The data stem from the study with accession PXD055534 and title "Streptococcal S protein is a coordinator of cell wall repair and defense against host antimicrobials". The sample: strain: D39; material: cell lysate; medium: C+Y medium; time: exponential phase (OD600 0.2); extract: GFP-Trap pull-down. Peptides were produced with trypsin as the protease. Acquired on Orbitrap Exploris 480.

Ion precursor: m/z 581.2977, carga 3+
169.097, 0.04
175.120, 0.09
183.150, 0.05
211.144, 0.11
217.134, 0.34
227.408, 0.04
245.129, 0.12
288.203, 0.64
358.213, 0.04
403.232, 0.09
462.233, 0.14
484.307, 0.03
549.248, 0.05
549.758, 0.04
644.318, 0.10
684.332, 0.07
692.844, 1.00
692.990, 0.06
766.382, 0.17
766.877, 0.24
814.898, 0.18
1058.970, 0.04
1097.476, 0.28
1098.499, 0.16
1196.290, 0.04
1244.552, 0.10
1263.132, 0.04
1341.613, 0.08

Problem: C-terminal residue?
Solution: R, arginine.

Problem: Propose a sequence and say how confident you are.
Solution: IPFPALAERDNDDIR
Estimated confidence: almost certain, 99%
Close rivals: none found

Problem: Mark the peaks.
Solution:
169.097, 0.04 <PA internal>
175.120, 0.09 <y1>
183.150, 0.05 <a2>
211.144, 0.11 <b2>
217.134, 0.34 <PF-CO internal>
227.408, 0.04 <none>
245.129, 0.12 <PF internal>
288.203, 0.64 <y2>
358.213, 0.04 <b3>
403.232, 0.09 <y3>
462.233, 0.14 <y12+++>
484.307, 0.03 <none>
549.248, 0.05 <none>
549.758, 0.04 <none>
644.318, 0.10 <y11++>
684.332, 0.07 <y12-NH3++>
692.844, 1.00 <y12++>
692.990, 0.06 <none>
766.382, 0.17 <y13++>
766.877, 0.24 <y13++ isotope>
814.898, 0.18 <y14++>
1058.970, 0.04 <none>
1097.476, 0.28 <none>
1098.499, 0.16 <none>
1196.290, 0.04 <none>
1244.552, 0.10 <none>
1263.132, 0.04 <none>
1341.613, 0.08 <none>